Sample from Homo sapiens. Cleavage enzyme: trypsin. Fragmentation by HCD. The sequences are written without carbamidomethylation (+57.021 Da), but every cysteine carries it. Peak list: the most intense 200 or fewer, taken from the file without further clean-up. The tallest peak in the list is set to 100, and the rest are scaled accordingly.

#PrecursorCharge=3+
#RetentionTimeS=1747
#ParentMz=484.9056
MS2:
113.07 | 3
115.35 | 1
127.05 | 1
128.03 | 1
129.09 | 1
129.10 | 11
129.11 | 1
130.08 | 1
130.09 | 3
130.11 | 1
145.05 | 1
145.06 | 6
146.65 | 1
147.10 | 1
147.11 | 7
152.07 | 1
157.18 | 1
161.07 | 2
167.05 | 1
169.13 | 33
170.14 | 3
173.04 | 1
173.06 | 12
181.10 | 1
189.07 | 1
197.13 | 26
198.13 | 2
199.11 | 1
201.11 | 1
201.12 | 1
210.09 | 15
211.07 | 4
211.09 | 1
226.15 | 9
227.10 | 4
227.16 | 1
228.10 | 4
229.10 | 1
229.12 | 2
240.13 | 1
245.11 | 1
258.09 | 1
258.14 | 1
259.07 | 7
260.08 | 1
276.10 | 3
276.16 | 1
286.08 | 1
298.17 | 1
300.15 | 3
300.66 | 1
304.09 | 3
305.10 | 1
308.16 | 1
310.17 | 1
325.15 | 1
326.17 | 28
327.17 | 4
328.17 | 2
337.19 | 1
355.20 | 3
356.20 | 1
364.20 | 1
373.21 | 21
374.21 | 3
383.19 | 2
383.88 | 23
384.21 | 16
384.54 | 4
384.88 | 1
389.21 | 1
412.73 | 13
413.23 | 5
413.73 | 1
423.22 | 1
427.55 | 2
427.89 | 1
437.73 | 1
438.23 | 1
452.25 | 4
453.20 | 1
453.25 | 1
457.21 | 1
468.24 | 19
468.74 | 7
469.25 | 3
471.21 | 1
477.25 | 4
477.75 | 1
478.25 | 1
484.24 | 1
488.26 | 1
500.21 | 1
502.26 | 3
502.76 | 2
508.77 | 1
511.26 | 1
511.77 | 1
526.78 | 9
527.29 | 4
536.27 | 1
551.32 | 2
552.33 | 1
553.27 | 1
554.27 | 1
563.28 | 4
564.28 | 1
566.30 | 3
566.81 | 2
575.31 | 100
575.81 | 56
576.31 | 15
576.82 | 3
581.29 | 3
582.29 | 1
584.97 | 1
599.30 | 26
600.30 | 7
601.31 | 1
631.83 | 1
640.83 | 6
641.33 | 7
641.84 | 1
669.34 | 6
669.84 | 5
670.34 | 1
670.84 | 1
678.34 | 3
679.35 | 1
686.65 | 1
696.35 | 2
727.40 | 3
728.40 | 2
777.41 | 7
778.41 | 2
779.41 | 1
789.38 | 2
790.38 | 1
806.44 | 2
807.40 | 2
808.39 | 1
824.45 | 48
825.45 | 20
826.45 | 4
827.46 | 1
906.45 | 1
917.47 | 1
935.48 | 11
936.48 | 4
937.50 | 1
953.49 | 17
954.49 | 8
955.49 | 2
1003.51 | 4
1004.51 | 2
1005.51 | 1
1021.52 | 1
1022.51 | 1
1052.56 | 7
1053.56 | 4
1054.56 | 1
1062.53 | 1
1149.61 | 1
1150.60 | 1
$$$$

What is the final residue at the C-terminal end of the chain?
Lysine, i.e. K.

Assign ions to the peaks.
147.11 [y1 +K], 276.16 [y2 +E], 373.21 [y3 +P], 599.30 [y5 +PE], 300.15 [y5^2+], 727.40 [y6 +K], 364.20 [y6^2+], 824.45 [y7 +P], 412.73 [y7^2+], 953.49 [y8 +E], 477.25 [y8^2+], 1052.56 [y9 +V], 526.78 [y9^2+], 1149.61 [y10 +P], 575.31 [y10^2+], 383.88 [y10^3+], 640.83 [y11^2+ +M], 427.55 [y11^3+], 669.34 [y12^2+ +G], 173.06 [b2 +N[+0.9840]G], 304.09 [b3 +M], 500.21 [b5 +PV], 129.10 [y1-18], 130.09 [y1-17], 258.14 [y2-18], 355.20 [y3-18], 484.24 [y4-18], 581.29 [y5-18], 806.44 [y7-18], 935.48 [y8-18], 468.24 [y8-18^2+], 566.30 [y10-18^2+], 631.83 [y11-18^2+], 286.08 [b3-18], 145.06 [a2], 276.10 [a3], 161.07 [int GM-28], 169.13 [int PV-28], 189.07 [int GM], 197.13 [int PV], 199.11 [int EP-28], 201.11 [int MP-28], 201.12 [int VE-28], 226.15 [int PK], 227.10 [int EP], 229.10 [int MP], 229.12 [int VE], 308.16 [int PVE-18], 326.17 [int PVE], 328.17 [int MPV], 423.22 [int PVEP], 452.25 [int EPKP], 453.20 [int PEPE], 457.21 [int MPVE], 551.32 [int PVEPK], 678.34 [int PKPEPE], 170.14 [int PV-28 isotope], 198.13 [int PV isotope], 227.16 [int PK isotope], 300.66 [y5^2+ isotope], 305.10 [b3 isotope], 327.17 [int PVE isotope], 356.20 [y3-18 isotope], 374.21 [y3 isotope], 384.21 [y10^3+ isotope], 384.54 [y10^3+ 2nd isotope], 384.88 [y10^3+ 3rd isotope], 413.23 [y7^2+ isotope], 413.73 [y7^2+ 2nd isotope], 427.89 [y11^3+ isotope], 453.25 [int EPKP isotope], 468.74 [y8-18^2+ isotope], 469.25 [y8-18^2+ 2nd isotope], 477.75 [y8^2+ isotope], 478.25 [y8^2+ 2nd isotope], 527.29 [y9^2+ isotope], 566.81 [y10-18^2+ isotope], 575.81 [y10^2+ isotope], 576.31 [y10^2+ 2nd isotope], 576.82 [y10^2+ 3rd isotope], 582.29 [y5-18 isotope], 600.30 [y5 isotope], 601.31 [y5 2nd isotope], 641.33 [y11^2+ isotope], 641.84 [y11^2+ 2nd isotope], 669.84 [y12^2+ isotope], 670.34 [y12^2+ 2nd isotope], 670.84 [y12^2+ 3rd isotope], 679.35 [int PKPEPE isotope], 728.40 [y6 isotope], 825.45 [y7 isotope], 826.45 [y7 2nd isotope], 827.46 [y7 3rd isotope], 936.48 [y8-18 isotope], 954.49 [y8 isotope], 955.49 [y8 2nd isotope], 1053.56 [y9 isotope], 1054.56 [y9 2nd isotope], 1150.60 [y10 isotope]

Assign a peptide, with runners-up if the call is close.
N[+0.9840]GMPVEPKPEPEK
Reliability: 99%